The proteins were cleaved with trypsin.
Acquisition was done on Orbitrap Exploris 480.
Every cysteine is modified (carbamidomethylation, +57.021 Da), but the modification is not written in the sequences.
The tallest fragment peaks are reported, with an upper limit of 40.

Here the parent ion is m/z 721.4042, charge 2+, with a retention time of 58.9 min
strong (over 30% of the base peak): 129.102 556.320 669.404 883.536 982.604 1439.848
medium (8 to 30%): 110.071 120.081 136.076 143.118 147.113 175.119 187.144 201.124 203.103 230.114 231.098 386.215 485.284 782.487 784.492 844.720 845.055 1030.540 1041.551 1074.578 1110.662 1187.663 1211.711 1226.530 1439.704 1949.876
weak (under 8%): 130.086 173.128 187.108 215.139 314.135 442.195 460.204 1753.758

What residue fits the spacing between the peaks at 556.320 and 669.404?
gap=113.084; residue=leucine or isoleucine (L/I); residue mass=113.084

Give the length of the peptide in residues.
It has 14 residues.

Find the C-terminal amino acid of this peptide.
Arginine (R)

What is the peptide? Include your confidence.
TETQVTLIAVGPGR
ID confidence: 0.99

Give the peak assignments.
173.13 (internal VT-CO), 175.12 (y1), 187.14 (internal TL-CO), 201.12 (internal VT), 203.10 (a2), 215.14 (internal TL), 230.11 (internal TQ), 231.10 (b2), 314.14 (b3-H2O), 386.22 (y4), 442.20 (b4-H2O), 460.20 (b4), 485.28 (y5), 556.32 (y6), 669.40 (y7), 782.49 (y8), 883.54 (y9), 982.60 (y10), 1110.66 (y11), 1211.71 (y12)

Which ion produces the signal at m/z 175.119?
m/z 175.119 is identified as y1, representing the last residue (R), charge 1+.

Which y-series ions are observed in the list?
y1, y4, y5, y6, y7, y8, y9, y10, y11 and y12.

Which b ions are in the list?
b2 and b4.

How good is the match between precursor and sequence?
Against the calculated m/z of 721.4041, the error is +0.1 ppm.